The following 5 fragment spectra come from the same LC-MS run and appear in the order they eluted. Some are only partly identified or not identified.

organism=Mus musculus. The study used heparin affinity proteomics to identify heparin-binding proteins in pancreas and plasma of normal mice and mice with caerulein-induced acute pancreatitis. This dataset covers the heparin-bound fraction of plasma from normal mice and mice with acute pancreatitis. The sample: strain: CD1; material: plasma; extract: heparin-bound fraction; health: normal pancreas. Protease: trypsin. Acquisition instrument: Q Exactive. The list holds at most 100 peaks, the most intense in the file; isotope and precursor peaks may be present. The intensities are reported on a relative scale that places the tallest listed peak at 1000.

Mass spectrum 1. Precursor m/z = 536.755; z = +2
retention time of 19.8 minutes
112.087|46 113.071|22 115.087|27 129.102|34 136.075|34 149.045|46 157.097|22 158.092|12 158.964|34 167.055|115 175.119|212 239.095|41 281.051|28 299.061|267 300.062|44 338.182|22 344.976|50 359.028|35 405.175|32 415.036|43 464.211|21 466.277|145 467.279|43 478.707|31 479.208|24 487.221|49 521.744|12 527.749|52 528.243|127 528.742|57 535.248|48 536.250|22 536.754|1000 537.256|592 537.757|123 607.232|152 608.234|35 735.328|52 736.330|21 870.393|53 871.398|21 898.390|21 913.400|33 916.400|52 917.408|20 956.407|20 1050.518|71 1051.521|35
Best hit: VGPESDKYR and a sodium ion in place of a proton (+21.982 Da), position not fixed by the fragments [probable, 90%]
Species: Mus musculus
Peak identities:
R-NH3 immonium 112.09
a2 129.10
Y immonium 136.08
b2 157.10
y1-NH3 158.09
y1 175.12
y2 338.18
b4 405.18
y3 466.28
y3+i 467.28
y8-NH3²⁺ 478.71
y8-NH3²⁺+i 479.21
y8²⁺ 487.22
precursor-H2O²⁺ 527.75
precursor-NH3²⁺ 528.24
precursor-NH3²⁺+i 528.74
precursor²⁺ 536.75
precursor²⁺+i 537.26
precursor²⁺+2i 537.76
b6 607.23
b6+i 608.23
b7 735.33
b7+i 736.33
a8 870.39
a8+i 871.40
b8 898.39
y8-NH3 956.41

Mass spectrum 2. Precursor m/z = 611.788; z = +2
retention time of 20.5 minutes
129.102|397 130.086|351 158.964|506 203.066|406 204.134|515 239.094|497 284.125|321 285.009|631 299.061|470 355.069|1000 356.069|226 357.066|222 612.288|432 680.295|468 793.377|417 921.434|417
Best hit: DSVQIHDTTGK with a sodium ion in place of a proton (+21.982 Da); the site is not settled [probable, 90%]
Species: Mus musculus
Peak identities:
y1-H2O 129.10
y1-NH3 130.09
b2 203.07
y2 204.13
b3-H2O 284.13
y6 680.30
y7 793.38
y8 921.43

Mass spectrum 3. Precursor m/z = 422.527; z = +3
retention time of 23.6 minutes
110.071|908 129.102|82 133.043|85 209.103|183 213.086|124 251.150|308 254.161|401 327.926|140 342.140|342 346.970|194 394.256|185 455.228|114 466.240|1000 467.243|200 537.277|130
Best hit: RPPDAGGC[+57.0215]LHAD [probable, 90%]
Species: Mus musculus
Peak identities:
H immonium 110.07
C(cam) immonium 133.04
int HA 209.10
int PD 213.09
int LH 251.15
b2 254.16
y3 342.14
y4 455.23
b4 466.24
b4+i 467.24
b5 537.28

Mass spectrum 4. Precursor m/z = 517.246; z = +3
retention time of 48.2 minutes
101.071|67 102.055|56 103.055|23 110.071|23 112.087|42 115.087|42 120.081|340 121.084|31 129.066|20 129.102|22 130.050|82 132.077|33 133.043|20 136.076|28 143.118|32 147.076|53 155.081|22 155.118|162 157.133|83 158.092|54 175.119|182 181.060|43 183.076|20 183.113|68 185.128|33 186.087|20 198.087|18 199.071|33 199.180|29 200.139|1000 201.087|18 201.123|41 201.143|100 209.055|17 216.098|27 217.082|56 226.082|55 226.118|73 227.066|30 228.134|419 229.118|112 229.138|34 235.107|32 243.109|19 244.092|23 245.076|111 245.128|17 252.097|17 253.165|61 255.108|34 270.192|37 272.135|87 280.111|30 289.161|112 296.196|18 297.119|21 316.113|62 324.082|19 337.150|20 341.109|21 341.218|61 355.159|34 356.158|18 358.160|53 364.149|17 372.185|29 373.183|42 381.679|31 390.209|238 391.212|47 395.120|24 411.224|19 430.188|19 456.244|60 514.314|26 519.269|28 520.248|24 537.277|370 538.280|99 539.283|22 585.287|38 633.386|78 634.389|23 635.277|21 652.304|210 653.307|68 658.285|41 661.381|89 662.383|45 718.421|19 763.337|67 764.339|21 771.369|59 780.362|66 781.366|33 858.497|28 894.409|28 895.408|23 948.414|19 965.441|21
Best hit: [+57.0215]-GLIDEANQDFTNR [favoured, 75%]
Peak identities:
Q immonium 101.07
E immonium 102.06
R-NH3 immonium 112.09
F immonium 120.08
F immonium+i 121.08
y1-NH3 158.09
y1 175.12
int EA-H2O 183.08
int AN 186.09
int TN-H2O 198.09
a2 200.14
int EA 201.09
int ID-CO 201.12
a2+i 201.14
int TN 216.10
int DE-CO 217.08
int DE-H2O 227.07
b2 228.13
int ID 229.12
b2+i 229.14
int NQ 243.11
int QD 244.09
int DE 245.08
y2-NH3 272.14
y2 289.16
int DEA 316.11
b3 341.22
int IDE 358.16
int DFT 364.15
y3-NH3 373.18
y6-H2O²⁺ 381.68
y3 390.21
y3+i 391.21
b4 456.24
y4-H2O 519.27
y4-NH3 520.25
y4 537.28
y4+i 538.28
y4+2i 539.28
b5 585.29
y5-NH3 635.28
y5 652.30
y5+i 653.31
y6-NH3 763.34
y6-NH3+i 764.34
y6 780.36
y6+i 781.37
y7 894.41
y7+i 895.41
y8-NH3 948.41
y8 965.44

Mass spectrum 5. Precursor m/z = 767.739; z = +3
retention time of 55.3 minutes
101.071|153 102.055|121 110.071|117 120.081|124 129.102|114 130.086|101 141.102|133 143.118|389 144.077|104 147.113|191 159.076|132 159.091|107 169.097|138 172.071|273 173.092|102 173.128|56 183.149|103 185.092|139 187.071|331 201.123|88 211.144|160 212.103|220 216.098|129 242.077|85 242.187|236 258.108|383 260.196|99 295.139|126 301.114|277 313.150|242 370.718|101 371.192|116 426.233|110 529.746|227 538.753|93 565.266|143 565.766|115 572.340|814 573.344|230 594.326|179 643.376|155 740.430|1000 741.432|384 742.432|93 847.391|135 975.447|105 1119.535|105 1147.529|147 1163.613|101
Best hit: NGESQPLVQTAVTTIPAPTNLK plus a sodium ion in place of a proton (+21.982 Da), site not determined [uncertain, 40%]
Peak identities:
Q immonium 101.07
y1-H2O 129.10
y1-NH3 130.09
a2 144.08
y1 147.11
b2 172.07
y2-H2O 242.19
y2 260.20
int SQP-H2O 295.14
int SQP 313.15
y7²⁺ 370.72
int SQPL 426.23
y5 572.34
y5+i 573.34
int PAPTNL 594.33
y6 643.38
y7 740.43
y7+i 741.43
y7+2i 742.43
b8 847.39
b9 975.45
a11 1119.54
b11 1147.53